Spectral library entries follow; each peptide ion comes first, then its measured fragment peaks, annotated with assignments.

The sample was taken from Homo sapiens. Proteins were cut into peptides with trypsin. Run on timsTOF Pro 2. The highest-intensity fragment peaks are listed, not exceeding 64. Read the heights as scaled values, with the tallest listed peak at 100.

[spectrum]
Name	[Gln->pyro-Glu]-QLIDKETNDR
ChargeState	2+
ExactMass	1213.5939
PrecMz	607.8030
1) 226.104 2
2) 244.129 2
3) 261.157 2
4) 273.127 2
5) 341.108 4
6) 371.152 2
7) 385.192 2
8) 408.188 3
9) 422.210 2
10) 447.233 3
11) 464.178 2
12) 471.188 2
13) 496.243 3
14) 504.145 1
15) 504.253 8
16) 505.231 3 (y4)
17) 509.188 2
18) 524.225 2
19) 543.747 1
20) 548.253 2
21) 568.183 2
22) 585.266 2
23) 598.798 4 (p-18^2+)
24) 602.319 6
25) 609.639 2
26) 614.307 2
27) 615.285 8
28) 632.312 5
29) 634.275 23 (y5)
30) 645.286 2
31) 668.292 2
32) 678.275 2
33) 692.351 2 (b6-18)
34) 694.270 2
35) 698.305 2
36) 710.372 3 (b6)
37) 715.316 2
38) 717.401 2
39) 742.380 2
40) 745.374 7
41) 762.372 14 (y6)
42) 807.328 2
43) 823.277 1
44) 828.446 2
45) 839.382 2
46) 842.427 4
47) 845.441 2
48) 859.436 11
49) 860.357 3
50) 877.400 21 (y7)
51) 939.463 2
52) 950.386 2
53) 956.428 2
54) 967.437 6
55) 974.466 20
56) 990.498 2 (y8)
57) 1040.480 2 (b9)
58) 1085.517 3
59) 1095.476 2
60) 1112.512 10
61) 1115.484 2
62) 1181.532 11
63) 1214.594 100 (p)
64) 1934.845 3
Probability correct: 0.99